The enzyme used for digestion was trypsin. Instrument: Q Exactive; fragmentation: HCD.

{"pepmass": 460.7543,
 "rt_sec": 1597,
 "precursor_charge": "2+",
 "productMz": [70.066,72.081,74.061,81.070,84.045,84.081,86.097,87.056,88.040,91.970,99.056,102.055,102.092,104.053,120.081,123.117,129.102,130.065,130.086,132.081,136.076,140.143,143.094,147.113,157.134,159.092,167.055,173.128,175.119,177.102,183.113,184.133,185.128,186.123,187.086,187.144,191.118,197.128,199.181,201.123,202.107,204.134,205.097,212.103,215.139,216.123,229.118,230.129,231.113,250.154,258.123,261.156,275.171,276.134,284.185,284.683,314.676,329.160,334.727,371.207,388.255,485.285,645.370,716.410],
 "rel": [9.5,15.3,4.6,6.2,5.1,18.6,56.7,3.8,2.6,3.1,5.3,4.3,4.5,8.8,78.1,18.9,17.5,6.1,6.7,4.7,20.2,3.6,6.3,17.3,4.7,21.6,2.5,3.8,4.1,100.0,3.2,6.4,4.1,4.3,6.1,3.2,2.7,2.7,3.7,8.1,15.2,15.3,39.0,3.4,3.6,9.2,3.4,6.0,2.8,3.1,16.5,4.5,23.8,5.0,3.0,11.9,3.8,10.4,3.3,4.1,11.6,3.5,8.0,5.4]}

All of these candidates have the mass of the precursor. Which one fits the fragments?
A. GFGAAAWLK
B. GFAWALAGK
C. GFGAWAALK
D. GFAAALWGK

B: GFAWALAGK. Compare the matched b and y ions: 3 for A, 8 for B, 3 for C and 6 for D.

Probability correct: 99%
Ions assigned: 84.081 Imm-K-NH3, 86.097 Imm-L/I, 120.081 Imm-F, 129.102 y1-H2O, 130.086 y1-NH3, 147.113 y1, 157.134 AL-CO internal, 159.092 Imm-W, 177.102 a2, 185.128 AL internal, 186.123 y2-H2O, 187.086 b2-H2O, 204.134 y2, 205.097 b2, 258.123 b3-H2O, 275.171 y3, 276.134 b3, 314.676 y6-NH3^2, 329.160 AWA internal, 371.207 WAL internal, 388.255 y4, 645.370 y6, 716.410 y7